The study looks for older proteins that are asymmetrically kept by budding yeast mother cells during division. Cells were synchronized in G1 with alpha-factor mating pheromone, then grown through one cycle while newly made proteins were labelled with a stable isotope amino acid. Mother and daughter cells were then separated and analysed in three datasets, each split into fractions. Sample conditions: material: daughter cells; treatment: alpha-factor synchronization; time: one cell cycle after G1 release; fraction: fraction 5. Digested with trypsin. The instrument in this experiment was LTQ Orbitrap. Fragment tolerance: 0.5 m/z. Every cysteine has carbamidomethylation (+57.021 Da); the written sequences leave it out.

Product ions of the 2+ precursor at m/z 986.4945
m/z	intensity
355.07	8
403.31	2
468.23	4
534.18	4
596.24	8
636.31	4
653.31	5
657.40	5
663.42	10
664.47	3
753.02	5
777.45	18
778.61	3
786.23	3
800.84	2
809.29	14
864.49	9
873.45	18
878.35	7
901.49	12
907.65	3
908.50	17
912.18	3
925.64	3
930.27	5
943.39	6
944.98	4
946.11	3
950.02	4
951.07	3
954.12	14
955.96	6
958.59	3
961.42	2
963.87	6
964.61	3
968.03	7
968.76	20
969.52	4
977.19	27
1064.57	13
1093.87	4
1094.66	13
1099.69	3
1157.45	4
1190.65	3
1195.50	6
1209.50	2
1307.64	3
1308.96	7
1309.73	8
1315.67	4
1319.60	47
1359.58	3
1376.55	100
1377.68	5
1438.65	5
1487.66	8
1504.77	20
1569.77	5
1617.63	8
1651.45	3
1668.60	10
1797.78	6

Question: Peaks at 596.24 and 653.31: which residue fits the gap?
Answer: The gap equals 57.07 and corresponds to glycine (G), which has a residue mass of 57.02.

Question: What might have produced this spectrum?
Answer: IIQLQGPQWMNEMVER - confident, 99%

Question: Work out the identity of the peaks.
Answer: 1376.55 -> y11 | 1319.60 -> y10 | 977.19 -> p-H2O 2+ | 1504.77 -> y12 | 873.45 -> y14 2+ | 777.45 -> y6 | 908.50 -> y7 | 809.29 -> y13 2+ | 1094.66 -> y8 | 1064.57 -> b9 | 663.42 -> y5 | 1668.60 -> b14 | 864.49 -> y14-H2O 2+ | 1487.66 -> y12-NH3 | 355.07 -> b3 | 1617.63 -> y13 | 1309.73 -> b11 | 596.24 -> b5 | 878.35 -> b8 | 1195.50 -> b10 | 1797.78 -> b15 | 1377.68 -> y11 isotope | 1438.65 -> b12 | 1569.77 -> b13 | 653.31 -> b6 | 753.02 -> y12 2+ | 534.18 -> y4 | 468.23 -> b4 | 636.31 -> b6-NH3 | 778.61 -> y6 isotope | 1359.58 -> y11-NH3 | 664.47 -> y5 isotope | 403.31 -> y3

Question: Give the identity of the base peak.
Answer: At m/z 1376.55 the ion is y11, which denotes the last 11 residues (GPQWMNEMVER), charge 1+.

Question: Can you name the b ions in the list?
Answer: b3, b4, b5, b6, b8, b9, b10, b11, b12, b13, b14 and b15.

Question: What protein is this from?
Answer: Mediator of RNA polymerase II transcription subunit 31 (SOH1, P38633), residues 109 to 124.